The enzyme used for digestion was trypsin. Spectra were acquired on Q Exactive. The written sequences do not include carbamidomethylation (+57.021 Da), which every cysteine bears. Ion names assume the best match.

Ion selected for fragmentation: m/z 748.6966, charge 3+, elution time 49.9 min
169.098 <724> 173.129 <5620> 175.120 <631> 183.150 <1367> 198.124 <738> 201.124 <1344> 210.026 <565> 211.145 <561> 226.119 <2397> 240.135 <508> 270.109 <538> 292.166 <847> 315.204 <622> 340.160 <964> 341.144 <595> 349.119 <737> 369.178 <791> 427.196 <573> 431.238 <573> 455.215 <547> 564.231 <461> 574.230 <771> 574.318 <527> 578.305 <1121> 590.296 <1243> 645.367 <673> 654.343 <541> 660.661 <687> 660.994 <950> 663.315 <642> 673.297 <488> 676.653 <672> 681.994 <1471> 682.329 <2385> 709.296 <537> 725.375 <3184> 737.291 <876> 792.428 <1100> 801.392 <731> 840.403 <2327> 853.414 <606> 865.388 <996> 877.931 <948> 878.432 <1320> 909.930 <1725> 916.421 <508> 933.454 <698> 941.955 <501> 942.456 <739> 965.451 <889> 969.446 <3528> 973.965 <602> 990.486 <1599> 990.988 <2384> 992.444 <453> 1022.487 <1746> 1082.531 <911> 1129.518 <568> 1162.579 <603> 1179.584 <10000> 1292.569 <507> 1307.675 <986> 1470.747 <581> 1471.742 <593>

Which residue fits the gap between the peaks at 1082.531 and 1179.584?
The step is 97.053; proline (P) has residue mass 97.053 and matches it.

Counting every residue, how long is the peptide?
The peptide has 18 residues.

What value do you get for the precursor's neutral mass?
It is 2243.068 Da, since (m/z − 1.00728) × 3 gives that value.

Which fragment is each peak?
173.129 a2, 175.120 y1, 183.150 internal LP-CO, 198.124 internal PQ-CO, 201.124 b2, 211.145 internal LP, 226.119 internal PQ, 292.166 internal YK, 340.160 internal PQN, 349.119 internal NSM[+15.9949], 427.196 internal PQNS, 431.238 y3, 455.215 internal PIED, 574.230 internal PQNSM[+15.9949], 578.305 y4, 590.296 y9++, 654.343 y10++, 681.994 y16+++, 682.329 y16+++ 13C, 725.375 y5, 737.291 internal PQNSM[+15.9949]Y, 840.403 y6, 877.931 y14-CH4SO++, 878.432 y14-CH4SO++ 13C, 909.930 y14++, 941.955 y15-CH4SO++, 942.456 y15-CH4SO++ 13C, 965.451 y15-NH3++, 969.446 y7, 973.965 y15++, 990.486 y16-CH4SO++, 990.988 y16-CH4SO++ 13C, 1022.487 y16++, 1082.531 y8, 1179.584 y9, 1307.675 y10, 1470.747 y11, 1471.742 y11 13C

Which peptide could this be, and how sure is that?
1. SLPQNSM[+15.9949]YKPIEDFFQQR (prob. 0.99)